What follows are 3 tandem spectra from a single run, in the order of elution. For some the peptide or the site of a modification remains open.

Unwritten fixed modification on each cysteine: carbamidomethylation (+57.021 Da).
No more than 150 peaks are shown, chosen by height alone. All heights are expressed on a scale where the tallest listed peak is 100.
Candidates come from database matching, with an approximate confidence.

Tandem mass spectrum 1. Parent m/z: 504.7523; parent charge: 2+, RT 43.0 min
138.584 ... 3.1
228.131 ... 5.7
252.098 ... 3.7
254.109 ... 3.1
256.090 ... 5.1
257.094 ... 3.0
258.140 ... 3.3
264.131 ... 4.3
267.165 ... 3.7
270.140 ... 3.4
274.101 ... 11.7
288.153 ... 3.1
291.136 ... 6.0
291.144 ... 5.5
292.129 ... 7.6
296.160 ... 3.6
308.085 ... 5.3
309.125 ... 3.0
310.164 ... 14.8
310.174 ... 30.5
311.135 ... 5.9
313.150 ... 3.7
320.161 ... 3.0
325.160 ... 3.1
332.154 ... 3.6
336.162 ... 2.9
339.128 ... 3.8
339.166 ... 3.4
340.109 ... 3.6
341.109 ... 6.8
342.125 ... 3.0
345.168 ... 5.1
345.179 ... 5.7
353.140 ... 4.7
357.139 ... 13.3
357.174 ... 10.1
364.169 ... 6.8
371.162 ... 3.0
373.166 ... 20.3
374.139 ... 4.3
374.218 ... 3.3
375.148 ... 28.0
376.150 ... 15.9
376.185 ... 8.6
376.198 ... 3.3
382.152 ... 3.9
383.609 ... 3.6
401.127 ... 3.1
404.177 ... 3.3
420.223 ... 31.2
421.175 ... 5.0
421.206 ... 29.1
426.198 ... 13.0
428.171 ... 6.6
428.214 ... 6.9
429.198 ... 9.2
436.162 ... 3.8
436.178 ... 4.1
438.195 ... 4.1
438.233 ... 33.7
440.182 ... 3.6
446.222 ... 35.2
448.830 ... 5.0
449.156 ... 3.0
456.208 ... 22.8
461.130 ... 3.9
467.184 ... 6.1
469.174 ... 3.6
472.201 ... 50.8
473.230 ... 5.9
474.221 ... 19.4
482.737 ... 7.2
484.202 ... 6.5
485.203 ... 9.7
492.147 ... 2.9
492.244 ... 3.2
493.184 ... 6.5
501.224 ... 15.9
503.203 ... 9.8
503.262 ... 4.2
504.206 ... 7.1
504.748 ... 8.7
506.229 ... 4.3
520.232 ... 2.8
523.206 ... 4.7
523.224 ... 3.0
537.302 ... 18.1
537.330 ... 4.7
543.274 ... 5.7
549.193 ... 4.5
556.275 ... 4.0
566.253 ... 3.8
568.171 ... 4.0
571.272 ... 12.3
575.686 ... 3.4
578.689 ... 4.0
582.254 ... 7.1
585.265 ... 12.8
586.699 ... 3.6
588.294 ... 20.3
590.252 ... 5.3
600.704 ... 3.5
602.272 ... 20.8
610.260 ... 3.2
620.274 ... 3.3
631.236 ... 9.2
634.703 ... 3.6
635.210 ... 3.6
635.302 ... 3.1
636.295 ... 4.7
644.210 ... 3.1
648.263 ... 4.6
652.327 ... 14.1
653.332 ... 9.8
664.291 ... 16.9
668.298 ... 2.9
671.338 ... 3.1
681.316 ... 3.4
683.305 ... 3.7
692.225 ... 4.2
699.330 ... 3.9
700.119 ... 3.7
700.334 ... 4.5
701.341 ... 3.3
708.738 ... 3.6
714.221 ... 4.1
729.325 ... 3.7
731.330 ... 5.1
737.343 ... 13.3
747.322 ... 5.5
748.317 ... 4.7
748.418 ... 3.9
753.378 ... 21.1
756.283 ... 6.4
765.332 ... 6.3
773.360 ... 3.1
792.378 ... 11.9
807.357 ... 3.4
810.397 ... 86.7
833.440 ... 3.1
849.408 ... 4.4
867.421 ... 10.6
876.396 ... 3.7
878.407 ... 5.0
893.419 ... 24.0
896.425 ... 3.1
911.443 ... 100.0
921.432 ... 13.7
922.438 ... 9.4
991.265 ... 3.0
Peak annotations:
y(2) 310.17
y(4) 537.30
y(5) 652.33
b(2) 270.14
b(3) 357.17
b(4) 472.20
b(6) 699.33
y(5)-17 635.30
b(3)-18 339.17
b(6)-18 681.32
prec^2 504.75
y(5) M+1 653.33
Leading candidate: (+42.01)-NLSDNLYK, 85%
Elemental formula: C44H69N11O16
Precursor mass error: -2.3 ppm
Order not shown by the fragments: N1-L2, N5-L6, Y7-K8

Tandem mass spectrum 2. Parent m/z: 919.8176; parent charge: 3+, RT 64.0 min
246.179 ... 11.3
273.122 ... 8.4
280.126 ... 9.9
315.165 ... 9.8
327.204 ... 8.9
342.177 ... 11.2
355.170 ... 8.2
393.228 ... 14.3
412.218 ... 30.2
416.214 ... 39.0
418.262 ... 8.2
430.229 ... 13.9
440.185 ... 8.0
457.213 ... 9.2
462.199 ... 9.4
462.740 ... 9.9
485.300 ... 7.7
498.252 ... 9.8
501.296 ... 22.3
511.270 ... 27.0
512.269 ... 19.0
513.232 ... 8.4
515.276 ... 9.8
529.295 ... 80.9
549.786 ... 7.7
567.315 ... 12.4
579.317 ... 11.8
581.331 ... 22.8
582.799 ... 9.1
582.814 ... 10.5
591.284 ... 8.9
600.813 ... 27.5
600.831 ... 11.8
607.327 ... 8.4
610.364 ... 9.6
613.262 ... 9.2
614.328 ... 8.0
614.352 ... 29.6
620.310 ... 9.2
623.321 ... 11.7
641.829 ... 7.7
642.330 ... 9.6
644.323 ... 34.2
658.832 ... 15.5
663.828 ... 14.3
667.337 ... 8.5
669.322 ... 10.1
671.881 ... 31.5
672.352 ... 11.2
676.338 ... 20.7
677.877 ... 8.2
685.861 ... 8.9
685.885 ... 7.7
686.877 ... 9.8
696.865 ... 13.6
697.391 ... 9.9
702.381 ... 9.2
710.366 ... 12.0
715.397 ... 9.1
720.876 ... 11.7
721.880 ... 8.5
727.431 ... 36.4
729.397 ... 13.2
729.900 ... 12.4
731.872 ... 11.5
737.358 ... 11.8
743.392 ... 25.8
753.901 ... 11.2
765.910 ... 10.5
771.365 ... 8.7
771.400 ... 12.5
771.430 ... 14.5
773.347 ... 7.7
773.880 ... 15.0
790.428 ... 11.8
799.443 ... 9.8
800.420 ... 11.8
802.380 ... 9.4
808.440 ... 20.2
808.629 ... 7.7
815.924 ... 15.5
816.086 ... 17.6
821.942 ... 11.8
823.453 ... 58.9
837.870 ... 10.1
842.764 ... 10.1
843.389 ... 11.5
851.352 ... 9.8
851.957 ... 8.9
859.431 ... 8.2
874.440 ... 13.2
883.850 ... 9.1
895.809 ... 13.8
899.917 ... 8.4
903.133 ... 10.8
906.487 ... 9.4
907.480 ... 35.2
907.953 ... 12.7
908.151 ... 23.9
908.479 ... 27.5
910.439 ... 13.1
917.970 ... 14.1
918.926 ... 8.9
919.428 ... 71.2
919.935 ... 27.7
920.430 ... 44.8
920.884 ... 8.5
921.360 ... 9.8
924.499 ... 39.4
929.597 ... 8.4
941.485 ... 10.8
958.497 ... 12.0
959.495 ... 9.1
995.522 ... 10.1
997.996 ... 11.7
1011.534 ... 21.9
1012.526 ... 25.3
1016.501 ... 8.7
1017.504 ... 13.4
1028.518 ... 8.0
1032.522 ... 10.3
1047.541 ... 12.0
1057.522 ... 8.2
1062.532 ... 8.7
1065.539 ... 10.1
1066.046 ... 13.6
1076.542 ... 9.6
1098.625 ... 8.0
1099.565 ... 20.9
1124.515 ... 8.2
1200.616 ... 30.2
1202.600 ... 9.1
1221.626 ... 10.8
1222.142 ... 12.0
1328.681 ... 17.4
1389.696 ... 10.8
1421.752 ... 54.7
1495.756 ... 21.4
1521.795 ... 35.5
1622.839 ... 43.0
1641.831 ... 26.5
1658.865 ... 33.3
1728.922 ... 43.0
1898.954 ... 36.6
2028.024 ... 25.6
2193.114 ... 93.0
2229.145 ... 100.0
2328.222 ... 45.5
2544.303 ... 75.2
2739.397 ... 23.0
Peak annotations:
y(2) 246.18
y(4) 418.26
y(5) 581.33
y(6) 710.37
y(7) 823.45
y(8) 924.50
y(9) 1011.53
y(10)^2 549.79
y(16) 1658.87
y(18)^2 958.50
y(20)^2 1065.54
y(21) 2229.15
y(22) 2328.22
y(23)^2 1221.63
b(4) 430.23
b(5) 529.30
b(7) 727.43
b(11)^2 600.83
b(13)^2 685.89
b(14)^2 729.40
y(8)-18 906.49
y(8)-17 907.48
y(12)-18^2 641.83
y(12)-17^2 642.33
y(16)-17 1641.83
y(18)-17 1898.95
b(4)-18 412.22
b(6)-18 610.36
b(14)-17^2 720.88
b(15)-17^2 771.40
b(16)-17^2 821.94
b(17)-18 1728.92
internal TNV 315.17
internal TTNV 416.21
b(14)^2 M+1 729.90
y(8)-17 M+1 908.48
y(20)^2 M+1 1066.05
Leading candidate: ITTNVVVDKETGLSTTSSTLEYTAVK, 99%
Elemental formula: C119H201N29O45
Precursor mass error: -0.8 ppm
Order not shown by the fragments: I1-T3, K9-E10, G12-L13, T23-A24, V25-K26

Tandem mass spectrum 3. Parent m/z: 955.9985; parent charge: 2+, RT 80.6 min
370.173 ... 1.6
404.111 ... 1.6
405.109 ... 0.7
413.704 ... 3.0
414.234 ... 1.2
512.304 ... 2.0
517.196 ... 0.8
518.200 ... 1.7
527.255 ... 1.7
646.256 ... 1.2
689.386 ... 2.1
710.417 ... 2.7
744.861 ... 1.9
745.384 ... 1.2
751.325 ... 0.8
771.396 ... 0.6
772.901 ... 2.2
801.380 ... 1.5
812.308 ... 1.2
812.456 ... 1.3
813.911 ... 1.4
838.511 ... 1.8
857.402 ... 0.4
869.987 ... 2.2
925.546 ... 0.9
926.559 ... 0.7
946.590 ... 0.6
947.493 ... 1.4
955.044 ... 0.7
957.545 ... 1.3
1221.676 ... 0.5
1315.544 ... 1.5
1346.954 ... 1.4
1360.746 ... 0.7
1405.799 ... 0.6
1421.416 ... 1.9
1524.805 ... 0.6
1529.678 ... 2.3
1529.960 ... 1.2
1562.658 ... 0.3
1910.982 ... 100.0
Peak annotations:
y(6) 710.42
y(7) 838.51
y(8) 925.55
b(3) 404.11
b(4) 517.20
b(7) 857.40
b(13) 1524.81
y(3)-17 370.17
y(12)-17^2 689.39
prec-17^2 947.49
prec 1910.98
Leading candidate: (+42.01)-MDDIQLVESKPLIPDR, 60%

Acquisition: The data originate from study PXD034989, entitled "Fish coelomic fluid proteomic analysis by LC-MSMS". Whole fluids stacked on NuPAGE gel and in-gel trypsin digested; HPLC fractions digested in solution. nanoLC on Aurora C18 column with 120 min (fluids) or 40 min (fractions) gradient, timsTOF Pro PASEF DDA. Proteolysis: trypsin. Acquisition was done on timsTOF Pro.